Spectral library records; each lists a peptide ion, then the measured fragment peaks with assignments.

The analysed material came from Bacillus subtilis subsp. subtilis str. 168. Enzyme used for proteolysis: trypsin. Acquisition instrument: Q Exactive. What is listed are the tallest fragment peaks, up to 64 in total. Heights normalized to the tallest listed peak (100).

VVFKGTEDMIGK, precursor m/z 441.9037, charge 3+
104.053 6.6 imm M
110.072 5.4
120.081 40.9 imm F
126.092 2.6
129.102 100.0 y1-H2O
130.087 9.6 y1-NH3
136.076 7.1
141.103 2.0
147.113 14.9 y1
169.098 2.6
171.149 47.4 a2
173.128 7.8
174.056 2.0
175.120 8.2
183.113 3.8
185.165 9.8
186.124 6.6 y2-H2O
197.128 1.5
199.144 7.7 b2
200.141 1.5
201.123 7.9
204.134 28.1 y2
207.113 2.8
211.799 5.6
213.160 4.2
218.150 2.4
219.150 9.5 internal VF-CO
228.135 1.6
229.119 2.5
230.077 2.2
231.150 2.5
247.075 1.7 internal DM
247.144 1.5 internal VF
276.171 8.9 internal FK
310.176 1.9
311.171 5.4
315.163 1.6
317.220 8.5 y3
328.701 5.7
329.183 1.7
365.218 1.5
375.238 2.0 internal VFK
448.260 4.4 y4
458.190 1.7
464.287 7.9
480.744 1.9 y9-H2O++
516.292 1.9
521.308 1.8
522.319 2.2
534.186 3.1
559.349 2.0
577.374 2.0
612.819 1.6 y11++
647.326 1.5
656.399 4.1
692.328 2.0 y6
723.396 1.9
734.365 3.0
775.366 1.8 y7-H2O
793.372 2.3 y7
832.389 3.1 y8-H2O
850.398 31.3 y8
978.492 19.6 y9
1125.564 13.3 y10
Chance of being right: 99%

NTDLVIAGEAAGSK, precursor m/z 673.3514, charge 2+
120.081 9.5
129.066 14.2 internal AG
129.102 28.1 y1-H2O
135.266 11.4
143.082 10.6 internal AA
147.113 10.2 y1
171.077 20.2
175.119 14.7
188.104 28.8 a2
192.068 14.8
198.088 12.7 b2-H2O
199.072 15.9 b2-NH3
210.466 49.2
210.491 13.4
216.099 97.2 b2
224.042 15.0
225.947 9.2
286.826 8.8
291.167 13.0 y3
304.838 13.4
313.115 14.4 b3-H2O
330.165 15.5 internal TDL
331.125 73.4 b3
362.205 9.1 y4
412.693 8.9
426.202 14.9 b4-H2O
433.239 19.6 y5
444.210 37.0 b4
543.275 10.7 b5
617.627 9.1
619.300 43.6 y7
690.342 50.4 y8
803.427 100.0 y9
902.492 34.1 y10
Chance of being right: 99%

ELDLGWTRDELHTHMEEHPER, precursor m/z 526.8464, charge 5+
102.056 7.4 a1
104.017 28.9
110.072 100.0 imm H
120.081 24.1
129.066 7.8
129.102 19.1
130.087 8.0
136.076 19.3
138.091 3.7
141.066 10.6
141.102 5.7
147.113 10.5
152.108 7.0
159.092 11.2 imm W
159.113 22.4
175.119 30.3 y1
177.102 25.6
183.113 6.4
187.108 10.8
190.036 7.2
192.069 14.5
197.129 85.1
199.181 5.5
201.092 3.8
201.125 75.1 internal LD-CO
205.097 9.8
208.046 4.1
210.633 28.3
215.139 31.6 a2
224.041 8.9
225.123 24.5 b2-H2O
226.057 10.3
229.119 13.2 internal LD
235.145 5.1
239.115 6.9 internal HT
243.134 5.5 b2
251.148 6.0 internal LH
269.639 8.7 y4++
274.057 12.0
325.158 5.4 y5-H2O++
334.160 5.0 y5++
340.152 17.0 b3-H2O
389.170 9.2 y9+++
401.214 74.8 y3
472.891 6.4
498.235 3.8
517.297 4.4
536.241 8.7
538.273 13.5 y4
594.296 4.4
598.028 4.5
612.305 6.8
616.305 6.2
648.339 4.5
719.375 7.3
733.404 5.7
745.327 13.0
796.355 8.9 y6
858.405 10.5
925.893 4.1
927.391 16.4 y7
928.412 6.8
1064.460 20.8 y8
2159.963 86.8 y17
Chance of being right: 99%

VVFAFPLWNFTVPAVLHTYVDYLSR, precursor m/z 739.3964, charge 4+
110.072 7.9 imm H
120.081 52.8 imm F
130.065 7.1
141.102 5.1 internal PA-CO
159.092 37.4 imm W
169.097 18.5 internal PA
171.149 49.5 a2
173.129 6.5
175.119 5.8 y1
183.149 13.1 internal PL-CO
191.118 5.1 internal FA-CO
199.144 27.4 b2
211.144 12.2 internal PL
219.113 10.7 internal FA
234.124 6.0 internal NF-CO
245.128 4.9 y2-NH3
251.151 4.0 internal LH
262.119 5.9 internal NF
265.119 4.4 internal TY
268.166 27.6 internal VPA
284.103 6.5
293.113 6.1
301.131 6.0 internal WN
301.190 3.9
318.182 8.7 internal VFA
345.157 10.7
346.213 9.6 b3
353.255 3.6
366.182 4.9 internal FAF
375.231 3.5
381.250 6.6 internal PAVL
397.224 7.4 internal PLW
417.251 13.0 b4
439.256 3.4
444.223 4.3
465.250 8.8 internal VFAF
511.267 5.9 internal PLWN
518.307 6.8 internal PAVLH
536.324 3.4 a5
538.300 15.7 y4
564.319 7.4 b5
601.359 3.9
653.326 5.4 y5
658.336 4.9 internal PLWNF
698.451 3.7
741.371 4.9
752.398 5.4 y6
845.491 26.2
902.538 5.0
915.460 11.9 y7
925.467 4.0
1016.506 21.8 y8
1135.556 7.4 y9-H2O
1153.566 31.3 y9
1266.649 16.3 y10
1365.703 8.2
1436.758 4.9 y12
1515.800 13.0 y13-H2O
1533.808 100.0 y13
1632.877 10.8 y14
1733.925 10.2 y15
1881.001 6.1 y16
1996.026 4.8
2181.121 3.6 y18
Chance of being right: 99%